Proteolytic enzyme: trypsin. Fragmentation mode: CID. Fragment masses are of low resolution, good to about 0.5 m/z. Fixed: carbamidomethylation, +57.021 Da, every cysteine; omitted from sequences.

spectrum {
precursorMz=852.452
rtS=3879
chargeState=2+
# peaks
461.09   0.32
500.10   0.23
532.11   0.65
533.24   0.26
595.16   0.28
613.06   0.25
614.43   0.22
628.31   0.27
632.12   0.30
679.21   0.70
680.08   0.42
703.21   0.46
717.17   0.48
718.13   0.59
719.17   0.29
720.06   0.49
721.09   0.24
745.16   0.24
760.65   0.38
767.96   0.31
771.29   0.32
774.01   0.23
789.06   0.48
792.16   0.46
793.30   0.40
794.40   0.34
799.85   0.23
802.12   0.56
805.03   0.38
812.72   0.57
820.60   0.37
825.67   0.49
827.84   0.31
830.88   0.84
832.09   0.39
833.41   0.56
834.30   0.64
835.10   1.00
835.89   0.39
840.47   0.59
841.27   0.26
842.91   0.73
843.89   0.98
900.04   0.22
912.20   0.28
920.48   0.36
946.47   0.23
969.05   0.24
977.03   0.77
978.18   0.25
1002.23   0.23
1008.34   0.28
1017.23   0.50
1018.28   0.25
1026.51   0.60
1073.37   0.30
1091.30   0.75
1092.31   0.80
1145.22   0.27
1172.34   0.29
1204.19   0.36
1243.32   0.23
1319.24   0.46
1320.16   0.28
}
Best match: SALLDINGQIFAEQGK
Estimated confidence: 99%
Mods: none
Calculated mass: 1702.8890 Da
Cleavages seen: 8 of 15
Order not fixed by the main ion series: S1-L4, N7-G8, E13-K16
Fragment assignments:
  461.09 y4+
  532.11 y5+
  679.21 y6+
  792.16 y7+
  920.48 y8+
  1091.30 y10+
  1204.19 y11+
  1319.24 y12+
  500.10 b5+
  613.06 b6+
  912.20 b9+
  1172.34 b11+
  1243.32 b12+
  799.85 y15-H2O++
  595.16 b6-H2O+
  1008.34 b10-NH3+
  533.24 y5+ iso1
  1320.16 y12+ iso1